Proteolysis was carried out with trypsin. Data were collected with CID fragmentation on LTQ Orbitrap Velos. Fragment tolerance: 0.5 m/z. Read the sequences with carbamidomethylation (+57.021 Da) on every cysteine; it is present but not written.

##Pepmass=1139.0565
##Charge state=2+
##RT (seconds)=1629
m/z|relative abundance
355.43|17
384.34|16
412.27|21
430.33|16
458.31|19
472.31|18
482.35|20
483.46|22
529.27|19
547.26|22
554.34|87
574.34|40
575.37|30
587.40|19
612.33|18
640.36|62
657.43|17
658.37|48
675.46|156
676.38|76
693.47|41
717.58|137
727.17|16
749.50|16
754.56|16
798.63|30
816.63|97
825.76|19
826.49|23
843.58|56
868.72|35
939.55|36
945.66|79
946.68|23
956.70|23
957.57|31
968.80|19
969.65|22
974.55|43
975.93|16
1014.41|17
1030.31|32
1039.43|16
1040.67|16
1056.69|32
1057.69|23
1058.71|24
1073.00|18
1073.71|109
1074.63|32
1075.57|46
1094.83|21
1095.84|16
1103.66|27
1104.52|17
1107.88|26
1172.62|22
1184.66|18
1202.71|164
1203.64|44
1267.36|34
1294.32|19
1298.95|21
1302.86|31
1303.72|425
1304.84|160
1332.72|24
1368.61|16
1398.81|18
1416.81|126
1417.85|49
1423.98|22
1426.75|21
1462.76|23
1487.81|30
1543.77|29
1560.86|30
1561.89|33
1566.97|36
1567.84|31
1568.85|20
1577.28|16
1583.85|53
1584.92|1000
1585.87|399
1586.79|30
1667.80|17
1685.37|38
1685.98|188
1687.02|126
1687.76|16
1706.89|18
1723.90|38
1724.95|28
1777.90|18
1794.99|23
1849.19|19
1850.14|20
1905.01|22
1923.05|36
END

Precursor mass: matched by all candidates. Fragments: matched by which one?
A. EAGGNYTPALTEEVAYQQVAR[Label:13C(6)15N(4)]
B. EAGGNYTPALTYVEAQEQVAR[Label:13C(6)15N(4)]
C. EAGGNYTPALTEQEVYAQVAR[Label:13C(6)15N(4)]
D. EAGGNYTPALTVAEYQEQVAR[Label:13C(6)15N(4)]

C fits best.

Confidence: 99%
Fragment annotation: y14 = 1584.92, y11 = 1303.72, y14 M+1 = 1585.87, y15 = 1685.98, y10 = 1202.71, y11 M+1 = 1304.84, b7-18 = 675.46, y6 = 717.58, y12 = 1416.81, y15 M+1 = 1687.02, y9 = 1073.71, y7 = 816.63, y5 = 554.34, y8 = 945.66, y12 M+1 = 1417.85, b11 = 1075.57, y10 M+1 = 1203.64, b10 = 974.55, b7 = 693.47, b6-18 = 574.34, b16 = 1723.90, b18 = 1923.05, y14-18 = 1566.97, b15 M+1 = 1561.89, y9-17 = 1056.69, b10-17 = 957.57, y7-18 = 798.63, b15 = 1560.86, y13 = 1487.81, b15-17 = 1543.77, b16 M+1 = 1724.95, b11-17 = 1058.71, b13 = 1332.72, y8 M+1 = 946.68, b17 = 1794.99, y4 = 483.46, b18-18 = 1905.01, b5-17 = 412.27